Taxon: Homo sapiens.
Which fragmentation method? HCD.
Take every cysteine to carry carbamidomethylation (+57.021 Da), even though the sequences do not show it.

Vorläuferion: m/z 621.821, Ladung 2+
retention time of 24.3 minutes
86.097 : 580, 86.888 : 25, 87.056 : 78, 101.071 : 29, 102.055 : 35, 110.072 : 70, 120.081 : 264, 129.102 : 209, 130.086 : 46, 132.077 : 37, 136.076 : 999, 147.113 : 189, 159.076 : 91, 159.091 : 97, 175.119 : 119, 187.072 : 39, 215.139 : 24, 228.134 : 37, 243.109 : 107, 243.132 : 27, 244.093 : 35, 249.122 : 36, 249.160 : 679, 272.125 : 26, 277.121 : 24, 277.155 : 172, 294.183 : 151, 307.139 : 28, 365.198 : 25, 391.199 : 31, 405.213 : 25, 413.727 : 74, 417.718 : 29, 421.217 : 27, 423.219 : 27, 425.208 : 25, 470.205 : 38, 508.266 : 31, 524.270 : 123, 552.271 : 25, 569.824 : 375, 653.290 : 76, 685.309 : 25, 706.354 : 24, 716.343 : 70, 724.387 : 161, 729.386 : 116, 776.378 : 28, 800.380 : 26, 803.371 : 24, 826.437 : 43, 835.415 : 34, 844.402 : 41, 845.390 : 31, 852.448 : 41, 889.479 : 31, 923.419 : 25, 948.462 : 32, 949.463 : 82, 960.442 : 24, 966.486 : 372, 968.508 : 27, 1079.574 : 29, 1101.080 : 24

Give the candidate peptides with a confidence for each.
1) YLNQTVTEFK: secure, 99%

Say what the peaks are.
imm L/I 86.097, imm N 87.056, imm Q 101.071, imm E 102.055, imm F 120.081, y1-H2O 129.102, y1-NH3 130.086, imm Y 136.076, y1 147.113, internal LN 228.134, internal NQ 243.109, a2 249.160, b2 277.155, y2 294.183, b3 391.199, y3-H2O 405.213, y7-H2O++ 417.718, y3 423.219, y4 524.270, y6 724.387, y7-NH3 835.415, y7 852.448, b8 949.463, y8 966.486, y9 1079.574

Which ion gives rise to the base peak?
Peak at m/z 136.076, assigned imm Y: the immonium ion of tyrosine.

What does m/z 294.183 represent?
The identity of the m/z 294.183 peak is y2: the last 2 residues (FK), charge 1+.

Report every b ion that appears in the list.
b2, b3 and b8.

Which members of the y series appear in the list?
y1, y2, y3, y4, y6, y7, y8 and y9.